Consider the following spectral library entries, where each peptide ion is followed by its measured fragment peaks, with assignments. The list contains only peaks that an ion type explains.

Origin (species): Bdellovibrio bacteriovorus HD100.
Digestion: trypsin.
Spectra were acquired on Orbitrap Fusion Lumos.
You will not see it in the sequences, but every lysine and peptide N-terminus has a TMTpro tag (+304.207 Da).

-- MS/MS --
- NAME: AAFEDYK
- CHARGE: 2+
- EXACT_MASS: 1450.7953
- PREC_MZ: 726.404
#mass/charge  height  Annotation
277.117  22  internal FE
305.213  310  tag ion
348.255  220  a1
376.251  694  b1
392.146  27  internal FED
419.293  83  a2
447.288  490  b2
451.319  418  y1
463.182  23  internal AFED
566.361  92  a3
594.356  318  b3
614.382  896  y2
695.403  88  a4
717.396  62  prec-H2O^2
723.397  371  b4
729.409  359  y3
838.424  999  b5
858.449  213  y4
973.495  97  a6
1001.489  277  b6
1005.519  289  y5
1076.554  290  y6
Reliability: 0.99

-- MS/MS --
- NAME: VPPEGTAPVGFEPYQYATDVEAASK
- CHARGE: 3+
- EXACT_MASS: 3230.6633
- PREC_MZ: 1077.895
#mass/charge  height  Annotation
233.128  107  internal PY-CO
254.149  93  internal PVG
261.122  100  internal PY
292.128  84  internal YQ
305.213  75  tag ion
324.154  31  internal PPE
363.165  34  internal QYA
376.287  142  a1
389.180  405  internal PYQ
401.217  57  internal PVGF
404.282  999  b1
451.319  340  y1
464.212  62  internal QYAT
482.223  51  internal PPEGT
530.259  187  internal PVGFE
538.351  620  y2
552.244  103  internal PYQY
553.259  243  internal PPEGTA
609.387  457  y3
623.280  69  internal PYQYA
680.424  435  y4
727.430  96  b4
784.449  41  b5
791.456  55  y5-H2O
809.466  456  y5
867.488  32  b6-H2O
873.945  33  y13^2
885.496  147  b6
908.534  179  y6
928.538  52  a7
938.524  79  b7-H2O
956.534  661  b7
1023.561  162  y7
1124.608  219  y8
1152.657  177  b9
1177.632  27  y9-H2O
1195.645  200  y9
1209.677  66  b10
1356.745  94  b11
1358.710  146  y10
1485.786  292  b12
1746.885  98  y13
Reliability: 0.99

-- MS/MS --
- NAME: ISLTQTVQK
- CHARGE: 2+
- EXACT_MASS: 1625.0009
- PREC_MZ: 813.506
#mass/charge  height  Annotation
305.215  370  tag ion
390.304  342  a1
418.299  999  b1
451.320  691  y1
487.323  38  b2-H2O
505.330  432  b2
561.368  73  y2-H2O
562.349  145  y2-NH3
579.379  647  y2
590.420  120  a3
600.404  141  b3-H2O
618.415  447  b3
678.448  490  y3
691.465  53  a4
719.460  366  b4
779.493  441  y4
804.503  264  prec-H2O^2
804.995  293  prec-NH3^2
829.512  99  b5-H2O
847.525  373  b5
889.539  39  y5-H2O
890.526  82  y5-NH3
907.552  245  y5
920.578  63  a6
930.557  127  b6-H2O
948.568  437  b6
991.576  36  y6-NH3
1008.599  392  y6
1029.629  254  b7-H2O
1047.639  325  b7
1121.687  131  y7
1175.697  287  b8
1208.715  532  y8
Reliability: 0.99